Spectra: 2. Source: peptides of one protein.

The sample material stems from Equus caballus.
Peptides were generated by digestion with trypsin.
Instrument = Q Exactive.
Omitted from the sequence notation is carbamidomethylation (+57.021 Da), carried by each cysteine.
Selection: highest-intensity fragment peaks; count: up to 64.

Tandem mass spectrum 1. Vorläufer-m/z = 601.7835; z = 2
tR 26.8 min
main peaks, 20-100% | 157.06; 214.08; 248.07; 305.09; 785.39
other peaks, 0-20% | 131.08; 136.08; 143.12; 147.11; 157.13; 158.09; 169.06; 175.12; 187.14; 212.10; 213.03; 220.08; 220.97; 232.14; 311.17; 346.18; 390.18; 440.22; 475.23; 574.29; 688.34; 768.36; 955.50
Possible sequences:
#1 SCGLPNVENGR, 0.99
Explained peaks: 175.12 (y1 +R); 232.14 (y2 +G); 346.18 (y3 +N); 475.23 (y4 +E); 574.29 (y5 +V); 688.34 (y6 +N); 785.39 (y7 +P); 955.50 (y9 +GL); 248.07 (b2 +SC); 305.09 (b3 +G); 158.09 (y1-NH3); 768.36 (y7-NH3); 220.08 (a2); 212.10 (int. PN); 311.17 (int. PNV); 440.22 (int. PNVE)

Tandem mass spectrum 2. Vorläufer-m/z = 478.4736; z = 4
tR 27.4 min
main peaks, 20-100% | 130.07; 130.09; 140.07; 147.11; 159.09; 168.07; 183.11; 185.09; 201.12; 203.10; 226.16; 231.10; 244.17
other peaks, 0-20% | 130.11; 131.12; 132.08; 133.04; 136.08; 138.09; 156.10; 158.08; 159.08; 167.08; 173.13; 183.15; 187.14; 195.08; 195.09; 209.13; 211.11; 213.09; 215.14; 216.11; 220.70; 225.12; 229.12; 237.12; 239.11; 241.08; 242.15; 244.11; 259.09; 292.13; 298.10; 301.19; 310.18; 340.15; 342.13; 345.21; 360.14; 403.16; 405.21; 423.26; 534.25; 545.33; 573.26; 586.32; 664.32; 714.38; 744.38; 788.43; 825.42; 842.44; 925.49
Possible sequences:
#1 TEEVECHTHGWSLTPK, 0.99
Explained peaks: 147.11 (y1 +K); 244.17 (y2 +P); 345.21 (y3 +T); 545.33 (y5 +SL); 788.43 (y7 +GW); 925.49 (y8 +H); 231.10 (b2 +TE); 360.14 (b3 +E); 130.09 (y1-NH3); 226.16 (y2-H2O); 714.38 (y6-NH3); 213.09 (b2-H2O); 342.13 (b3-H2O); 203.10 (a2); 173.13 (int. SL-CO); 183.11 (int. SL-H2O); 187.14 (int. LT-CO); 195.09 (int. HG); 201.12 (int. SL); 211.11 (int. EV-H2O); 215.14 (int. LT); 216.11 (int. GW-CO); 229.12 (int. EV); 239.11 (int. HT); 241.08 (int. EE-H2O); 244.11 (int. GW); 259.09 (int. EE); 298.10 (int. CH); 133.04 (immonium C(cam)); 159.09 (immonium W)

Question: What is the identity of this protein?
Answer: Coagulation factor XIII B chain (F13B, A0A9L0S2P1).

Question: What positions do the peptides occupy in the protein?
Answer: SCGLPNVENGR (78-88), TEEVECHTHGWSLTPK (246-261).

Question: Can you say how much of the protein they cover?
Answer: 4% of the protein: 27 of 727 residues.